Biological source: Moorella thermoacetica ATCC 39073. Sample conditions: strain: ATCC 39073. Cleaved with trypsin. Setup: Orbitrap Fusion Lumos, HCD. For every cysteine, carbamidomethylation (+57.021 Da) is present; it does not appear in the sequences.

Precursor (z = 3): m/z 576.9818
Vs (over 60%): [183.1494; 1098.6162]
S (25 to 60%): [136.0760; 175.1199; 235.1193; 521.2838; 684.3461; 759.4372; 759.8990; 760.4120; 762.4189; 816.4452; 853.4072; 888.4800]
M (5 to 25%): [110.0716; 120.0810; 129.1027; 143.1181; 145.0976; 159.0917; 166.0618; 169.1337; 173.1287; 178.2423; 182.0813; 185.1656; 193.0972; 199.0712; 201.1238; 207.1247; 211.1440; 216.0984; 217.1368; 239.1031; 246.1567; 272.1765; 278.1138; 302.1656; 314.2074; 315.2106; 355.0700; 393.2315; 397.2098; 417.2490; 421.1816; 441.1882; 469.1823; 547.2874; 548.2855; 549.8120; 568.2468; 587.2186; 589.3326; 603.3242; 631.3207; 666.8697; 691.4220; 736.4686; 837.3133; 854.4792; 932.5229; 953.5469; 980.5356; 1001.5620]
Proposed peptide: PLGEPHPLEGIATLER [secure, 99%]
Formula: C77H125N21O24
Precursor mass error: +1.7 ppm
Matched intensity: 39%
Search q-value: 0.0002
Source protein: Fumarase alpha subunit (Moth_2283, Q2RG69)
Location: 211-226
Precursor neutral mass: 1727.924 Da
Annotated peaks: 175.1199 [y1], 417.2490 [y3], 589.3326 [y5], 759.4372 [y7], 888.4800 [y8], 1001.5620 [y9], 1098.6162 [y10], 549.8120 [y10^2], 666.8697 [y12^2], 759.8990 [y14^2], 816.4452 [y15^2], 211.1440 [b2], 397.2098 [b4], 631.3207 [b6], 183.1494 [a2], 603.3242 [a6], 421.1816 [int(GEPH)], 110.0716 [immonium H]